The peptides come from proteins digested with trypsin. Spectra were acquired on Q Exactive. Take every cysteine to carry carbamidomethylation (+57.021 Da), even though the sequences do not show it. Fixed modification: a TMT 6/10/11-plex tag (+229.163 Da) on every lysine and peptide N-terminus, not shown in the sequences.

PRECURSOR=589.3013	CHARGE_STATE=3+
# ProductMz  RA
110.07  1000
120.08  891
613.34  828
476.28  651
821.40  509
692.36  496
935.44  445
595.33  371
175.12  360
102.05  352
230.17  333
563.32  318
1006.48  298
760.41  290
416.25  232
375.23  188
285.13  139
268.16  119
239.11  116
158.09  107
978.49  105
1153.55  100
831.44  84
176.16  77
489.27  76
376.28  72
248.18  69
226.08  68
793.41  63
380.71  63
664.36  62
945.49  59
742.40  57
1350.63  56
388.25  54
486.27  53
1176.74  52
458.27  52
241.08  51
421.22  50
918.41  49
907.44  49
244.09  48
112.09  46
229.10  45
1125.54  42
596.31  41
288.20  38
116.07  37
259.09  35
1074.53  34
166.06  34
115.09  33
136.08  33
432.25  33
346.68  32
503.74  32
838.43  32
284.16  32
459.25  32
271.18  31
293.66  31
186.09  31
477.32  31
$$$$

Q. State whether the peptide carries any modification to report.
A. None to report.

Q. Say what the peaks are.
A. 175.12 y1 +R; 288.20 y2 +I; 375.23 y3 +S; 476.28 y4 +T; 613.34 y5 +H; 760.41 y6 +F; 380.71 y6^2; 831.44 y7 +A; 945.49 y8 +N; 1074.53 y9 +E; 1350.63 y11 +FE; 416.25 b1 +W; 563.32 b2 +F; 692.36 b3 +E; 821.40 b4 +E; 935.44 b5 +N; 1006.48 b6 +A; 1153.55 b7 +F; 158.09 y1-17; 271.18 y2-17; 458.27 y4-18; 459.25 y4-17; 595.33 y5-18; 596.31 y5-17; 742.40 y6-18; 918.41 b5-17; 388.25 a1; 664.36 a3; 793.41 a4; 907.44 a5; 978.49 a6; 186.09 int(NA); 226.08 int(EN-18); 239.11 int(HT); 241.08 int(EE-18); 244.09 int(EN); 259.09 int(EE); 285.13 int(FH); 102.05 imm E; 110.07 imm H; 112.09 imm R-17; 120.08 imm F; 230.17 whole tag

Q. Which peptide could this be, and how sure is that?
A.
1. WFEENAFHTSIR, very high, 99%